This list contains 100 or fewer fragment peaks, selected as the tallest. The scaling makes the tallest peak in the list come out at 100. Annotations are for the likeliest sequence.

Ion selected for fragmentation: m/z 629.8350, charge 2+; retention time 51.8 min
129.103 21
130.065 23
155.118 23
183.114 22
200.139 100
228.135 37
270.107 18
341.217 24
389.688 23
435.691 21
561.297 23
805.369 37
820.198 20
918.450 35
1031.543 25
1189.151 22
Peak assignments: 561.297 is y5, 805.369 is y7, 918.450 is y8, 1031.543 is y9, 228.135 is b2, 341.217 is b3, 200.139 is a2
Putative IDs:
- NLLLDEVTGER (0.90)
Mods: none; Molecular formula: C53H91N15O20; Calculated mass: 1257.6565 Da; Explained intensity: 59%; Cleavages seen: 4 of 10; Termini: one end was not made by the enzyme

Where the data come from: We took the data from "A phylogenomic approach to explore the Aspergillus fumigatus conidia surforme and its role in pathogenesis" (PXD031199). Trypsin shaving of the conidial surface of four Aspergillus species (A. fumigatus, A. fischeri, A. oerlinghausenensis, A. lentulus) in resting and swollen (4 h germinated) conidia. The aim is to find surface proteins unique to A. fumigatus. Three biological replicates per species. Sample conditions: material: conidial surface peptides (trypsin shaving); medium: potato dextrose agar. Protein cleavage by trypsin. Note that the instrument was Q Exactive HF.